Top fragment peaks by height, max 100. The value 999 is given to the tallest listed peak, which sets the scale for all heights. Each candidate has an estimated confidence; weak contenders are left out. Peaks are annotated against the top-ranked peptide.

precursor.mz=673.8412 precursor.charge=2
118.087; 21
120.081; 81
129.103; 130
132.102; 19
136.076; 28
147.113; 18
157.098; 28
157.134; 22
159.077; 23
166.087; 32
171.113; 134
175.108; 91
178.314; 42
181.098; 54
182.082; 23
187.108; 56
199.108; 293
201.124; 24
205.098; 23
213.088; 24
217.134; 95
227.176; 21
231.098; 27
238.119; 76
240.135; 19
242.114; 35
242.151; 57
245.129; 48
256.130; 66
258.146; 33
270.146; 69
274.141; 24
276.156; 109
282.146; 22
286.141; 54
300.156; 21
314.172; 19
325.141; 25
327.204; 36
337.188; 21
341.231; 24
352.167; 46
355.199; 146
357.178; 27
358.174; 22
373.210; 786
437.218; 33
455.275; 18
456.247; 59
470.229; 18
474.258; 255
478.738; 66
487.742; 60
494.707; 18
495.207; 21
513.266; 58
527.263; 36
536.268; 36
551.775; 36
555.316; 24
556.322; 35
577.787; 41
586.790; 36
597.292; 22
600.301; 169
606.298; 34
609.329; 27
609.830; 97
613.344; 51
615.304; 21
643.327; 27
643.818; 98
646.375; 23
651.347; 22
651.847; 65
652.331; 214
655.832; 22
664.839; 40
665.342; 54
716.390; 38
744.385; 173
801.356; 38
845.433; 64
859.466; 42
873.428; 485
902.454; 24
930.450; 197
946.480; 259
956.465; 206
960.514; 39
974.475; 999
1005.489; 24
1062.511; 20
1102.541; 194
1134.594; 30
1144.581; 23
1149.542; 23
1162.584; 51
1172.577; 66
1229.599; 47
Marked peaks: 118.09 = y(1) +V | 175.11 = y(2) +G | 276.16 = y(3) +T | 373.21 = y(4) +P | 474.26 = y(5) +T | 341.23 = b(3) +ALR | 455.28 = b(4) +N | 556.32 = b(5) +T | 613.34 = b(6) +G | 744.39 = b(7) +M | 873.43 = b(8) +E | 437.22 = b(8)^2 | 974.48 = b(9) +T | 487.74 = b(9)^2 | 536.27 = b(10)^2 +P | 1172.58 = b(11) +T | 586.79 = b(11)^2 | 1229.60 = b(12) +G | 615.30 = b(12)^2 | 157.10 = y(2)-H2O | 258.15 = y(3)-H2O | 355.20 = y(4)-H2O | 456.25 = y(5)-H2O | 956.47 = b(9)-H2O | 478.74 = b(9)-H2O^2 | 527.26 = b(10)-H2O^2 | 577.79 = b(11)-H2O^2 | 606.30 = b(12)-H2O^2 | 157.13 = a(2) | 716.39 = a(7) | 845.43 = a(8) | 946.48 = a(9) | 1144.58 = a(11) | 664.84 = precursor-H2O^2 | 159.08 = int TG | 171.11 = int TP-CO | 181.10 = int TP-H2O | 199.11 = int TP | 213.09 = int ET-H2O | 231.10 = int ET | 238.12 = int PTG-H2O | 256.13 = int PTG | 282.15 = int TPT-H2O | 300.16 = int TPT | 357.18 = int TPTG | 665.34 = precursor-H2O^2 isotope
First choice: ALRNTGMETPTGV [99%]
Modified residues: none
Calculated monoisotopic mass: 1345.6660 Da
Explained intensity: 66%
Bonds covered: 10 of 12
Protein: Monocyte differentiation antigen CD14 (CD14, P08571)
Protein positions: 228-240
Cleavage: one end was not made by the enzyme

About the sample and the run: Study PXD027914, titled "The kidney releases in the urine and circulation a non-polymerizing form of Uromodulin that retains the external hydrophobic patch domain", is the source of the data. The sample under study is from Homo sapiens. Experimental condition: method: Orbitrap Fusion Lumos, chymotrypsin digest, EThcD. Proteolysis: chymotrypsin. Peptides were fragmented with HCD.